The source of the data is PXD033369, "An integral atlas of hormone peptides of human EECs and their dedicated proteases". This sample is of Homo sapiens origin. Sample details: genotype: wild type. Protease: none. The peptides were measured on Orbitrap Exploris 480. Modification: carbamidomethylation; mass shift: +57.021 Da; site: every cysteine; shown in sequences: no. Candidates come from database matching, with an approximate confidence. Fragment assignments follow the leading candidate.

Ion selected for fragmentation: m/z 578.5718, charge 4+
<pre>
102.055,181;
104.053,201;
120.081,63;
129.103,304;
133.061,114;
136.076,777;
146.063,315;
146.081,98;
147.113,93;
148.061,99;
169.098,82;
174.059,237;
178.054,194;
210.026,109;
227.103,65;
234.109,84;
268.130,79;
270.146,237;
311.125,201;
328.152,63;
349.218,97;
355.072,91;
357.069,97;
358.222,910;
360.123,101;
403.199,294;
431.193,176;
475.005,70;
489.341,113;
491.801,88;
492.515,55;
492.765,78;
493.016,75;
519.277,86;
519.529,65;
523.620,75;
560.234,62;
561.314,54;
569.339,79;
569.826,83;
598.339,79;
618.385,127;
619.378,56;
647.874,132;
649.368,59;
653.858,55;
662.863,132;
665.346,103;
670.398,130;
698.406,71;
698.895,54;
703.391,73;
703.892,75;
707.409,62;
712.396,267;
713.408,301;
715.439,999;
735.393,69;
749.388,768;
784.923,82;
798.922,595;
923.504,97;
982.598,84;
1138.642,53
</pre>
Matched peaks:
m/z 147.113: y_1
m/z 489.341: y_4
m/z 618.385: y_5
m/z 715.439: y_6
m/z 358.222: y_6 2+
m/z 982.598: y_9
m/z 491.801: y_9 2+
m/z 670.398: y_18 3+
m/z 713.408: y_19 3+
m/z 174.059: b_1
m/z 360.123: b_3
m/z 665.346: b_11 2+
m/z 749.388: b_13 2+
m/z 798.922: b_14 2+
m/z 129.103: y_1-H2O
m/z 698.406: y_6-NH3
m/z 349.218: y_6-H2O 2+
m/z 146.063: a_1
m/z 169.098: int PA
m/z 227.103: int PE
m/z 328.152: int PET
m/z 102.055: imm(E)
m/z 104.053: imm(M)
Proposed peptide: (ac)-MEGVEEKKKEVPAVPETLKK
Confidence in the match: good
Modified residues: acetylation on the N-terminus; Share of listed intensity explained: 55%